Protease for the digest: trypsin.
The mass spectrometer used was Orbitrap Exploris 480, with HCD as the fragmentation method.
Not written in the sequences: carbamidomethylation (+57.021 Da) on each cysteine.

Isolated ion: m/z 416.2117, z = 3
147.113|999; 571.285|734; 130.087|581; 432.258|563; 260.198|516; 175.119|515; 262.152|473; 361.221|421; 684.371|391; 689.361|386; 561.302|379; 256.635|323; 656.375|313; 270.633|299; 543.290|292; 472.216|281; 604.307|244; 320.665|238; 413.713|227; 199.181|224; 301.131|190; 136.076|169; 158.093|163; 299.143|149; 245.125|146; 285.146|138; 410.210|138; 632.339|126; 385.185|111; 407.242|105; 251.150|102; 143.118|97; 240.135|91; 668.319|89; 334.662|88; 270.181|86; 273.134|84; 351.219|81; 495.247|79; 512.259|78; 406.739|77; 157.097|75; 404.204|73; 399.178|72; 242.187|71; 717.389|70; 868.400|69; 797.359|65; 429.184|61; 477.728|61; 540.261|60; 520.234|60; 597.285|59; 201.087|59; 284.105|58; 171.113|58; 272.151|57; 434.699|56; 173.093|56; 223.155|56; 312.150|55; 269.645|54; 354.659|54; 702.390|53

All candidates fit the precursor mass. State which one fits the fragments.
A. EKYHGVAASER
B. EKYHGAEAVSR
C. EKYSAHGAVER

Answer: B

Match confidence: confident
Fragment ions: 432.258 (y4), 175.119 (y1), 262.152 (y2), 361.221 (y3), 689.361 (y7), 561.302 (y5), 270.633 (b4-H2O²⁺), 543.290 (y5-H2O), 413.713 (y8²⁺), 301.131 (int YH), 136.076 (imm. Y), 158.093 (y1-NH3), 299.143 (b5-H2O²⁺), 245.125 (y2-NH3), 410.210 (p-H2O³⁺), 632.339 (y6), 143.118 (int AV-CO), 240.135 (b2-H2O), 668.319 (b6-H2O), 334.662 (b6-H2O²⁺), 273.134 (int YH-CO), 495.247 (y9²⁺), 868.400 (b8-H2O), 797.359 (b7-H2O), 540.261 (b4-H2O), 597.285 (b5-H2O), 201.087 (int AE), 171.113 (int AV), 272.151 (y5-H2O²⁺), 434.699 (b8-H2O²⁺), 173.093 (int AE-CO)